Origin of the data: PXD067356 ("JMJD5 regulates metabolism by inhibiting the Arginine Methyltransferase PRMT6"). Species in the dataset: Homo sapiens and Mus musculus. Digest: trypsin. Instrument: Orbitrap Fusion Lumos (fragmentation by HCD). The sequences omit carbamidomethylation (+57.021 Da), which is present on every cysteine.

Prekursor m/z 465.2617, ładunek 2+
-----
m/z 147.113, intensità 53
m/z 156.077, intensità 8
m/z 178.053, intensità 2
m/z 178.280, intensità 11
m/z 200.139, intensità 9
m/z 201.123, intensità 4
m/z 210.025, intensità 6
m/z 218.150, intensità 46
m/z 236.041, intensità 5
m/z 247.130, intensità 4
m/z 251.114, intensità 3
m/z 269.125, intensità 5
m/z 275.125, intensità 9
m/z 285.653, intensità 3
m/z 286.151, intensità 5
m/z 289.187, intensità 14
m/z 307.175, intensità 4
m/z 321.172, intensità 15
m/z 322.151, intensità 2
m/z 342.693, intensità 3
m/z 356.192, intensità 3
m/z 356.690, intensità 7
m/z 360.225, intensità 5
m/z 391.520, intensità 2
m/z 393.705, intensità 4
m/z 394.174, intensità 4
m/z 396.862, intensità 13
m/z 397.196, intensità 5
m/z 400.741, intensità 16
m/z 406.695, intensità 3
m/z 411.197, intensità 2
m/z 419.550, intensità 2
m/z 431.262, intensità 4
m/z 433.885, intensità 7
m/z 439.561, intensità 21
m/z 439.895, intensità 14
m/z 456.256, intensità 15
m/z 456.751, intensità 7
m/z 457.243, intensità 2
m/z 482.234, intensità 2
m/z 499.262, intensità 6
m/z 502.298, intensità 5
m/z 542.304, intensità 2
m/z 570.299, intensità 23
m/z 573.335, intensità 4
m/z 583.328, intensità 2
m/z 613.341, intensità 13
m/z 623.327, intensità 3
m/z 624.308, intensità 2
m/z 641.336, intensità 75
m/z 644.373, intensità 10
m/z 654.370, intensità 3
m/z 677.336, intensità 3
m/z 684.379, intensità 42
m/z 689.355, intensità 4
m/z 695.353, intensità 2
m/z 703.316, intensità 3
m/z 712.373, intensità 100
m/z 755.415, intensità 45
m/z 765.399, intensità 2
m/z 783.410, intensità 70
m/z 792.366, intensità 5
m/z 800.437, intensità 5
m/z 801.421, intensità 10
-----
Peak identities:
147.113 y1
200.139 y2-H2O
201.123 y2-NH3
218.150 y2
269.125 b2-NH3
285.653 b6^2
286.151 b2
289.187 y3
321.172 b7^2
356.690 b8^2
360.225 y4
400.741 y9^2
411.197 b4-NH3
431.262 y5
456.256 p-H2O^2
456.751 p-NH3^2
482.234 b5-NH3
499.262 b5
502.298 y6
542.304 a6
570.299 b6
573.335 y7
613.341 a7
623.327 b7-H2O
624.308 b7-NH3
641.336 b7
644.373 y8
684.379 a8
695.353 b8-NH3
712.373 b8
755.415 a9
765.399 b9-H2O
783.410 b9
Proposed peptides:
1) ERAAAAAAAK [99%]
Theoretical neutral mass: 928.5090 Da
Precursor mass error: -0.2 ppm
Matched intensity: 78%
Residues the ladder does not order: none